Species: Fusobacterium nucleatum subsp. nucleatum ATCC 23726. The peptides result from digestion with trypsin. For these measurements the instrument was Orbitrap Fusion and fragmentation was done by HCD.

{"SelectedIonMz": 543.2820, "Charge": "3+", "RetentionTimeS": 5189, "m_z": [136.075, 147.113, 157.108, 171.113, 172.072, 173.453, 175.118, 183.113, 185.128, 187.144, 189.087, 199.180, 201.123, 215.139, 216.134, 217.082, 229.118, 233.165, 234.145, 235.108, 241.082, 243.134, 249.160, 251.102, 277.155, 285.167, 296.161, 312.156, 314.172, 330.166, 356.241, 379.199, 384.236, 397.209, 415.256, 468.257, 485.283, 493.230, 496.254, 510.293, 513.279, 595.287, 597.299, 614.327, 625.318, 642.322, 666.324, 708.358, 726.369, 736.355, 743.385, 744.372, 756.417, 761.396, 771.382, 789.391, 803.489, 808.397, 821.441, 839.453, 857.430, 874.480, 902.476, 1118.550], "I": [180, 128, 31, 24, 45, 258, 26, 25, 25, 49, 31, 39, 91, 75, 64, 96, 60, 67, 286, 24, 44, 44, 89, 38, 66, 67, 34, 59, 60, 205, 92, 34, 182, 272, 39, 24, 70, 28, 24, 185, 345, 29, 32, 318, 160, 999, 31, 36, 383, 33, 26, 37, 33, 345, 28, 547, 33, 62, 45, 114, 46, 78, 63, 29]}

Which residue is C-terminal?
K (lysine).

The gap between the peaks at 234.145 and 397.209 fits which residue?
Observed difference: 163.064. Matching residue: tyrosine (Y). Residue mass: 163.063.

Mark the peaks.
147.113 y1+ +K; 234.145 y2+ +S; 397.209 y3+ +Y; 510.293 y4+ +I; 625.318 y5+ +D; 726.369 y6+ +T; 839.453 y7+ +L; 285.167 b2+ +RQ; 384.236 b3+ +V; 513.279 b4+ +E; 642.322 b5+ +E; 789.391 b6+ +F; 902.476 b7+ +L; 1118.550 b9+ +TD; 216.134 y2-H2O+; 379.199 y3-H2O+; 708.358 y6-H2O+; 821.441 y7-H2O+; 496.254 b4-NH3+; 771.382 b6-H2O+; 356.241 a3+; 485.283 a4+; 614.327 a5+; 761.396 a6+; 874.480 a7+; 187.144 int LT-CO; 189.087 int TD-CO; 201.123 int VE-CO; 215.139 int LT; 217.082 int TD; 229.118 int VE; 249.160 int IY-CO; 251.102 int YS; 277.155 int IY; 312.156 int LTD-H2O; 330.166 int LTD; 493.230 int TDIY; 136.075 imm. Y

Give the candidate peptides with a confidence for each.
RQVEEFLTDIYSK (firm)